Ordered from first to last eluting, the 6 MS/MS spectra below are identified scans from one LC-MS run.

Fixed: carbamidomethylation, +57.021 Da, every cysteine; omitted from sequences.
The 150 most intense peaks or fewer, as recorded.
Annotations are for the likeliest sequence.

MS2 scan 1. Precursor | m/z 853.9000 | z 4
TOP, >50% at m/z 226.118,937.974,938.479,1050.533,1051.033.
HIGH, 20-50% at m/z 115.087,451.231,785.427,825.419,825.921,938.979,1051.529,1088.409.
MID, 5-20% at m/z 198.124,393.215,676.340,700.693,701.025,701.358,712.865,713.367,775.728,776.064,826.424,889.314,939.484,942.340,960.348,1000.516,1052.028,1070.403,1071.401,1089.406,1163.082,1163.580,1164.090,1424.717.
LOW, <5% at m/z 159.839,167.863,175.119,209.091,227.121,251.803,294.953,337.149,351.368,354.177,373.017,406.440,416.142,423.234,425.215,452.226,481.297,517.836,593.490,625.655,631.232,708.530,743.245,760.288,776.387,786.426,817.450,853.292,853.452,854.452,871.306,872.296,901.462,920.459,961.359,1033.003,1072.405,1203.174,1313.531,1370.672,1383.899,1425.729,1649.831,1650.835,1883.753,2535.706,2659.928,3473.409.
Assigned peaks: 175.119 y_1 +R, 785.427 y_7, 393.215 y_7(2+), 1000.516 y_9 +SQ, 1424.717 y_13, 712.865 y_13(2+), 1649.831 y_15 +PQ, 825.419 y_15(2+), 937.974 y_17(2+) +PQ, 625.655 y_17(3+), 1050.533 y_19(2+) +PQ, 700.693 y_19(3+), 1163.082 y_21(2+) +PQ, 775.728 y_21(3+), 416.142 b_5, 631.232 b_7 +NT, 889.314 b_9 +EE, 960.348 b_10 +A, 1088.409 b_11 +Q, 1313.531 b_13 +PQ, 743.245 b_8-NH3, 871.306 b_9-H2O, 872.296 b_9-NH3, 942.340 b_10-H2O, 1070.403 b_11-H2O, 198.124 int QP-CO, 226.118 int QP, 354.177 int QPQ, 425.215 int AQPQ, 451.231 int QPQP, 676.340 int PQPQPQ, 227.121 int QP iso1, 701.025 y_19(3+) iso1, 701.358 y_19(3+) iso2, 713.367 y_13(2+) iso1, 776.064 y_21(3+) iso1, 786.426 y_7 iso1, 825.921 y_15(2+) iso1, 826.424 y_15(2+) iso2, 938.479 y_17(2+) iso1, 938.979 y_17(2+) iso2, 939.484 y_17(2+) iso3, 961.359 b_10 iso1, 1051.033 y_19(2+) iso1, 1051.529 y_19(2+) iso2, 1052.028 y_19(2+) iso3, 1071.401 b_11-H2O iso1, 1072.405 b_11-H2O iso2, 1089.406 b_11 iso1, 1163.580 y_21(2+) iso1, 1164.090 y_21(2+) iso2, 1425.729 y_13 iso1, 1650.835 y_15 iso1
Ranking:
1) DGGGENTEEAQPQPQPQPQPQAQSQPPSSNKR, 90%

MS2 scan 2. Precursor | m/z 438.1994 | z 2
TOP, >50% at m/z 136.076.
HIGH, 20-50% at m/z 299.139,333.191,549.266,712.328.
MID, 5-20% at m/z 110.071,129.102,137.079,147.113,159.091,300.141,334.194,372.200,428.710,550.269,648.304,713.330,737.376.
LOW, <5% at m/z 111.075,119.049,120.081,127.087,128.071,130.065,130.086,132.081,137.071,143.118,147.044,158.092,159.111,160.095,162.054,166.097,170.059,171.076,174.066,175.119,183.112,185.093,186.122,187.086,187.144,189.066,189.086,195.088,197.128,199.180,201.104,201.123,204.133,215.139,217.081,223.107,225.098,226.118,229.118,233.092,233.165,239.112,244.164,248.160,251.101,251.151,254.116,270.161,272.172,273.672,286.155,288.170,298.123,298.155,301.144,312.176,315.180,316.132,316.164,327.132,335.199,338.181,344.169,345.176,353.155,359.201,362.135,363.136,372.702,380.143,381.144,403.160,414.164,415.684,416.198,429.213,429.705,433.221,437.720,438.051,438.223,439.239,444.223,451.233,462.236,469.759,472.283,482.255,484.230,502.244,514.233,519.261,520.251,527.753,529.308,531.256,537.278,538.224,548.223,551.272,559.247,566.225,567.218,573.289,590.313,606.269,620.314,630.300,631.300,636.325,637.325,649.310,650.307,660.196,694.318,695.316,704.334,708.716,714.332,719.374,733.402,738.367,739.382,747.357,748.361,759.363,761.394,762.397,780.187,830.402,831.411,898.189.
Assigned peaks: 147.113 y_1 +K, 333.191 y_2 +W, 462.236 y_3 +E, 549.266 y_4 +S, 712.328 y_5 +Y, 327.132 b_2 +YY, 414.164 b_3 +S, 129.102 y_1-H2O, 130.086 y_1-NH3, 315.180 y_2-H2O, 316.164 y_2-NH3, 444.223 y_3-H2O, 531.256 y_4-H2O, 694.318 y_5-H2O, 299.139 a_2, 189.086 int SE-CO, 217.081 int SE, 223.107 int YS-CO, 233.092 int YS-H2O, 251.101 int YS, 316.132 int EW, 362.135 int YSE-H2O, 380.143 int YSE, 403.160 int SEW, 566.225 int YSEW, 136.076 imm Y, 159.091 imm W, 137.079 imm Y iso1, 160.095 imm W iso1, 300.141 a_2 iso1, 301.144 a_2 iso2, 334.194 y_2 iso1, 335.199 y_2 iso2, 363.136 int YSE-H2O iso1, 381.144 int YSE iso1, 550.269 y_4 iso1, 551.272 y_4 iso2, 695.316 y_5-H2O iso1, 713.330 y_5 iso1, 714.332 y_5 iso2
Ranking:
1) YYSEWK, 99%

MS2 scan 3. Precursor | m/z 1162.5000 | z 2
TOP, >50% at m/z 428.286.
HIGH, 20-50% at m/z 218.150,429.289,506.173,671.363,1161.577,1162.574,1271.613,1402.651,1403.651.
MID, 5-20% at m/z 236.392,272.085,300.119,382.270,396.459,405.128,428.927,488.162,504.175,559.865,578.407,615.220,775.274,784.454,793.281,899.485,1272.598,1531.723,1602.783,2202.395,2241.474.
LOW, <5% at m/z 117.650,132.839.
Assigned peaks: 218.150 y_2 +AK, 428.286 y_4 +PL, 671.363 y_6 +NE, 784.454 y_7 +L, 899.485 y_8 +D, 1271.613 y_11 +DEQ, 1402.651 y_12 +M, 405.128 b_4, 506.173 b_5 +T, 793.281 b_8 +TDA, 272.085 b_3-H2O, 488.162 b_5-H2O, 775.274 b_8-H2O, 504.175 int QMDE, 429.289 y_4 iso1, 1403.651 y_12 iso1
Ranking:
1) SSDDTTDAQMDEQDLNEPLAK as its M+1 isotope, 90%

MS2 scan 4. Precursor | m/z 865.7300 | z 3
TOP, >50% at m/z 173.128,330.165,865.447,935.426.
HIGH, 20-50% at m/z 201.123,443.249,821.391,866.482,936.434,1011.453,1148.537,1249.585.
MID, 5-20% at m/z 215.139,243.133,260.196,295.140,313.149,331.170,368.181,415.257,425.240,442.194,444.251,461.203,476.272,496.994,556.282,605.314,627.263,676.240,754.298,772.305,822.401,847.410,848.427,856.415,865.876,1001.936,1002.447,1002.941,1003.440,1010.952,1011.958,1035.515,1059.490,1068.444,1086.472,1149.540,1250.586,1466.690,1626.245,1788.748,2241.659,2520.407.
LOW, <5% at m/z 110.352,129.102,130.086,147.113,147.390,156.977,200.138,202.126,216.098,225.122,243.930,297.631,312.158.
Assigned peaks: 147.113 y_1 +K, 260.196 y_2 +L, 476.272 y_4 +TD, 605.314 y_5 +E, 821.391 y_7 +SE, 935.426 y_8 +N, 1148.537 y_10 +NV, 1249.585 y_11 +T, 1010.952 y_18(2+), 201.123 b_2 +SI, 330.165 b_3 +E, 443.249 b_4 +I, 129.102 y_1-H2O, 130.086 y_1-NH3, 1001.936 y_18-H2O(2+), 312.158 b_3-H2O, 425.240 b_4-H2O, 556.282 b_5-H2O, 173.128 a_2, 415.257 a_4, 215.139 int IE-CO, 216.098 int SQ, 225.122 int IE-H2O, 243.133 int IE, 295.140 int PSQ-H2O, 313.149 int PSQ, 442.194 int PSQE, 202.126 b_2 iso1, 331.170 b_3 iso1, 444.251 b_4 iso1, 822.401 y_7 iso1, 936.434 y_8 iso1, 1011.453 y_18(2+) iso1, 1011.958 y_18(2+) iso2, 1149.540 y_10 iso1, 1250.586 y_11 iso1
Ranking:
1) SIEIMPSQENSETNVNSEETDLK as its M+1 isotope, 90%

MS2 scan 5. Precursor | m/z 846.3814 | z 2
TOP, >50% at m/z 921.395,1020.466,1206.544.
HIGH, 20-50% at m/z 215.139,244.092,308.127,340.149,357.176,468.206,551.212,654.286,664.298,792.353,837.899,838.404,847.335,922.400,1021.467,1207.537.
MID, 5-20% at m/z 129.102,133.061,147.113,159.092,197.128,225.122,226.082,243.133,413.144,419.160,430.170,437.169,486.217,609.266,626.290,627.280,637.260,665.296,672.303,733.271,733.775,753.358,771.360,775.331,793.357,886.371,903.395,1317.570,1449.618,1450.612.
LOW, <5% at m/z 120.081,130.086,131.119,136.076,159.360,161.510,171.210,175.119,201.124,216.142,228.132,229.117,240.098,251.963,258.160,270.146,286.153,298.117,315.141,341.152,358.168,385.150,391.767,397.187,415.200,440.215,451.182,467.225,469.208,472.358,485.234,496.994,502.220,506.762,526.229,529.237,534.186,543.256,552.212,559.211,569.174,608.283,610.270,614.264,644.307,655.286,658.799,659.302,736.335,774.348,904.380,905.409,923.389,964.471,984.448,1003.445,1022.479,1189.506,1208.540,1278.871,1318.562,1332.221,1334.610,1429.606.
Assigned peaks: 147.113 y_1 +K, 551.212 y_4 +N(+0.98)EC, 664.298 y_5 +L, 792.353 y_6 +Q, 921.395 y_7 +E, 1020.466 y_8 +V, 1206.544 y_9 +W, 1334.610 y_10 +Q, 1449.618 y_11 +D, 243.133 b_2 +EL, 486.217 b_4 +DQ, 672.303 b_5 +W, 771.360 b_6 +V, 129.102 y_1-H2O, 130.086 y_1-NH3, 419.160 y_3-NH3, 534.186 y_4-NH3, 774.348 y_6-H2O, 775.331 y_6-NH3, 903.395 y_7-H2O, 904.380 y_7-NH3, 1003.445 y_8-NH3, 502.220 y_8-NH3(2+), 1189.506 y_9-NH3, 1317.570 y_10-NH3, 658.799 y_10-H2O(2+), 225.122 b_2-H2O, 340.149 b_3-H2O, 468.206 b_4-H2O, 654.286 b_5-H2O, 753.358 b_6-H2O, 215.139 a_2, 644.307 a_5, 201.124 int LD-CO, 229.117 int LD, 244.092 int DQ, 258.160 int WV-CO, 286.153 int WV, 357.176 int LDQ, 397.187 int WVE-H2O, 415.200 int WVE, 430.170 int DQW, 529.237 int DQWV, 543.256 int LDQW, 159.092 imm W, 216.142 a_2 iso1, 341.152 b_3-H2O iso1, 469.208 b_4-H2O iso1, 552.212 y_4 iso1, 655.286 b_5-H2O iso1, 659.302 y_10-H2O(2+) iso1, 665.296 y_5 iso1, 793.357 y_6 iso1, 922.400 y_7 iso1, 1021.467 y_8 iso1, 1022.479 y_8 iso2, 1318.562 y_10-NH3 iso1, 1450.612 y_11 iso1
Ranking:
1) ELDQWVEQLN(+0.98)ECK, 99%

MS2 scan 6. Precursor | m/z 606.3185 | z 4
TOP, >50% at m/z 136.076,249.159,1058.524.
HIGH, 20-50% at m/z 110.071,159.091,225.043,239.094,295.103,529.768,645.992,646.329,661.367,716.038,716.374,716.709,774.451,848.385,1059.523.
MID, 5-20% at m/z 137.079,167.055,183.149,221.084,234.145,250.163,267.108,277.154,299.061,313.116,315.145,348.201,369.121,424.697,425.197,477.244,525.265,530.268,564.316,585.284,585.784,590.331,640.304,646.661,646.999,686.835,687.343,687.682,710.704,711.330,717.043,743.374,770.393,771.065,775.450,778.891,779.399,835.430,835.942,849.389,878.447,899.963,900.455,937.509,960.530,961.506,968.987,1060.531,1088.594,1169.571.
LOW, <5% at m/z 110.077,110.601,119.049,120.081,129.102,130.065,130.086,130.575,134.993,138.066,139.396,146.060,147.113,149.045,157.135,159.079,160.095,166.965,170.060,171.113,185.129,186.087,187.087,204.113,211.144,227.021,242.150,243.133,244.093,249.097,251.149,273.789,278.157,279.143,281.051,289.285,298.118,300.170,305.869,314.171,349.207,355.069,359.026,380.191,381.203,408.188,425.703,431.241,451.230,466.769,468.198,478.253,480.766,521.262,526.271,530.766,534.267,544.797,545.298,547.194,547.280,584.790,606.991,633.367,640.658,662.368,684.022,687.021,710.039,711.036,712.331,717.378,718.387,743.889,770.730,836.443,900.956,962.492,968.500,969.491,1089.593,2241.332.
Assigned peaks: 147.113 y_1 +K, 234.145 y_2 +S, 525.265 y_5 +SGF, 711.330 y_7 +AD, 848.385 y_8 +H, 424.697 y_8(2+), 1058.524 y_10 +PL, 529.768 y_10(2+), 686.835 y_12(2+) +WQ, 743.374 y_13(2+) +L, 778.891 y_14(2+) +A, 835.430 y_15(2+) +L, 899.963 y_16(2+) +E, 968.500 y_17(2+) +H, 645.992 y_17(3+), 716.038 y_19(3+) +PL, 770.393 y_20(3+) +Y, 277.154 b_2 +IY, 937.509 b_8, 129.102 y_1-H2O, 130.086 y_1-NH3, 1169.571 y_11-NH3, 584.790 y_11-H2O(2+), 585.284 y_11-NH3(2+), 249.159 a_2, 157.135 int LA-CO, 183.149 int PL-CO, 185.129 int LA, 211.144 int PL, 243.133 int EL, 249.097 int HE-H2O, 251.149 int LH, 267.108 int HE, 300.170 int LW, 314.171 int ELA, 315.145 int WQ, 348.201 int PLH, 380.191 int LHE, 451.230 int HELA, 477.244 int PLHE, 534.267 int PLHAD, 590.331 int PLHEL, 661.367 int PLHELA, 110.071 imm H, 120.081 imm F, 136.076 imm Y, 159.091 imm W, 137.079 imm Y iso1, 160.095 imm W iso1, 250.163 a_2 iso1, 278.157 b_2 iso1, 349.207 int PLH iso1, 425.197 y_8(2+) iso1, 425.703 y_8(2+) iso2, 526.271 y_5 iso1, 530.268 y_10(2+) iso1, 530.766 y_10(2+) iso2, 585.784 y_11-NH3(2+) iso1, 646.329 y_17(3+) iso1, 646.661 y_17(3+) iso2, 646.999 y_17(3+) iso3, 662.368 int PLHELA iso1, 712.331 y_7 iso1, 716.374 y_19(3+) iso1, 716.709 y_19(3+) iso2, 717.043 y_19(3+) iso3, 770.730 y_20(3+) iso1, 771.065 y_20(3+) iso2, 779.399 y_14(2+) iso1, 849.389 y_8 iso1, 1059.523 y_10 iso1, 1060.531 y_10 iso2
Ranking:
1) IYPLHELALWQPLHADSGFSK, 99%

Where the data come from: The biological source of the sample is Homo sapiens. The protease here was trypsin. Fragmentation | HCD.